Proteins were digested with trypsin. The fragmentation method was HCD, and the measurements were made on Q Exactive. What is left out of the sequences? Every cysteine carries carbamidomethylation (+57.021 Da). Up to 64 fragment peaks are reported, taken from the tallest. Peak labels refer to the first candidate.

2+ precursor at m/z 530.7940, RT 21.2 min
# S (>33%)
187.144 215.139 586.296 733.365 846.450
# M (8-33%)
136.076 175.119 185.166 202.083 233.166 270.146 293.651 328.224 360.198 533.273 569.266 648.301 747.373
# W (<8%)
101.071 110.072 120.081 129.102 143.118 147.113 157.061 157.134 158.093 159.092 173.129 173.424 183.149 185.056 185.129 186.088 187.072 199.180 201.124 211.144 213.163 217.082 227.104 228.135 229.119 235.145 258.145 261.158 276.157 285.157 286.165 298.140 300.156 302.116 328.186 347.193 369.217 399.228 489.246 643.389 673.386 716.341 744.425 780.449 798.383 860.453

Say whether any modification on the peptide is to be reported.
Modifications to report: none.

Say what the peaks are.
  187.144 a2
  586.296 y5
  846.450 y7
  215.139 b2
  733.365 y6
  293.651 y5++
  328.224 b3
  233.166 int IF-CO
  360.198 y3
  175.119 y1
  569.266 y5-NH3
  120.081 imm. F
  261.158 int IF
  489.246 y4
  298.140 int PEA
  186.088 int AN
  227.104 int PE
  716.341 y6-NH3
  158.093 y1-NH3

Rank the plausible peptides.
TIIFPEANR - confident

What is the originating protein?
Lon protease homolog 1, mitochondrial (LON1, P93655), residues 895 to 903 (other genes whose proteins hold it: 13).

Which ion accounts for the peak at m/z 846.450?
That peak, m/z 846.450, is y7: the last 7 residues (IFPEANR), charge 1+.

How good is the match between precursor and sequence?
The calculated m/z equals 530.7929; accordingly, the error equals +2.0 ppm.